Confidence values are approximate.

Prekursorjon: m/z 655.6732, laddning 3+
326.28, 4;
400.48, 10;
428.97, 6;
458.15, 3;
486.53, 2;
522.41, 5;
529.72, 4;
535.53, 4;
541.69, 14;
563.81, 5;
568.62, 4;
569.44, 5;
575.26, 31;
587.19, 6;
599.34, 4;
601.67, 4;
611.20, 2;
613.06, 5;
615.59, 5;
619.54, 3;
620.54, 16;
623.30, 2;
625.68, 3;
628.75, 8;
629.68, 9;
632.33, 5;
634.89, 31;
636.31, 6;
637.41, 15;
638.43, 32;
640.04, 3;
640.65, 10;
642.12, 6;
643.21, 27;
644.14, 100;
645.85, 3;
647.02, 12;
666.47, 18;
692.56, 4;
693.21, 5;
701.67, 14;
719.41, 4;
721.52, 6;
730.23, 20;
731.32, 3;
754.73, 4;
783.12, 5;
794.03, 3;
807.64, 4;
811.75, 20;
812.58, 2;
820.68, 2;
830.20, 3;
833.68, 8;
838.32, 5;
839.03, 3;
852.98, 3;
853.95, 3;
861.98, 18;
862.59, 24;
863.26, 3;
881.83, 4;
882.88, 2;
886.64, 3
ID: [+57.0215]-ELTYQTEEDRKNILR
Match probability: 0.15
Other contenders: [+57.0215]-ELTYQTEEDRKNLLR, probability 0.15; ELTYQTE[+57.0215]EDRKNILR, probability 0.10; E[+57.0215]LTYQTEEDRKNILR, probability 0.05
Measured neutral mass: 1963.998 Da
Fragment annotation (best match): 400.48 = y6^2+ | 637.41 = y10^2+ | 643.21 = y5 | 701.67 = y11^2+ | 833.68 = y13^2+

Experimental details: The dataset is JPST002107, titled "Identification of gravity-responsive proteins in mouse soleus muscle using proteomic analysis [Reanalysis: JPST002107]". Sample from Mus musculus. The proteins were cleaved with trypsin. Data acquired on LTQ Orbitrap Elite. Fragment m/z values are accurate only to about 0.5.